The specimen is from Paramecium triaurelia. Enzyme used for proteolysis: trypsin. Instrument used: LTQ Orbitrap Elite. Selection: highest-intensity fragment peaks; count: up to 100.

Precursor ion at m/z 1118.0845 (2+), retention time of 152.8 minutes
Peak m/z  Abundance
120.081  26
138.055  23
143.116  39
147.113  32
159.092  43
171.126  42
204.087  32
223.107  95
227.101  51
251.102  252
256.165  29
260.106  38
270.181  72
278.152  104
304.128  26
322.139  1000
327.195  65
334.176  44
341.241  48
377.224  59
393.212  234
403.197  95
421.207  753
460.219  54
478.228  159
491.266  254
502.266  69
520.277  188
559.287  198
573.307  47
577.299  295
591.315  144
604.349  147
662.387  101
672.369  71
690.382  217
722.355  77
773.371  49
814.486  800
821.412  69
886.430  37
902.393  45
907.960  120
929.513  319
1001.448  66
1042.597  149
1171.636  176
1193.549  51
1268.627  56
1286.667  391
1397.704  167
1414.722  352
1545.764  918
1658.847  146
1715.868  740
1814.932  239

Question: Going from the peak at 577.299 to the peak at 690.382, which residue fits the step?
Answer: The gap amounts to 113.083; the matching residue is leucine or isoleucine (L/I) at residue mass 113.084.

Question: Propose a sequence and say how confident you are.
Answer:
* SYAVVGIMQDEIDPLLNVMK [good]

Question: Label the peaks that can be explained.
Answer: y1 = 147.113, a2 = 223.107, b2 = 251.102, int VVG = 256.165, int MQ = 260.106, int AVV = 270.181, y2 = 278.152, b3-H2O = 304.128, b3 = 322.139, int YAV = 334.176, y3 = 377.224, a4 = 393.212, b4-H2O = 403.197, b4 = 421.207, y4 = 491.266, b5-H2O = 502.266, b5 = 520.277, b6-H2O = 559.287, b6 = 577.299, y5 = 604.349, a7 = 662.387, b7-H2O = 672.369, b7 = 690.382, y7 = 814.486, y8 = 929.513, y9 = 1042.597, y10 = 1171.636, b11 = 1193.549, y11 = 1286.667, y12-NH3 = 1397.704, y12 = 1414.722, y13 = 1545.764, y14 = 1658.847, y15 = 1715.868, y16 = 1814.932

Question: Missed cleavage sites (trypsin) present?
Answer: None present.

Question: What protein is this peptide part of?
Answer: 26S proteasome regulatory subunit 4 homolog (POCTA_138.1.T0570256, A0A8S1WK60, Paramecium octaurelia), residues 168 to 187; the same sequence is also encoded elsewhere (other genes: 2).

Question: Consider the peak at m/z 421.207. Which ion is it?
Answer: That's b4 at m/z 421.207, in other words the first 4 residues (SYAV), charge 1+.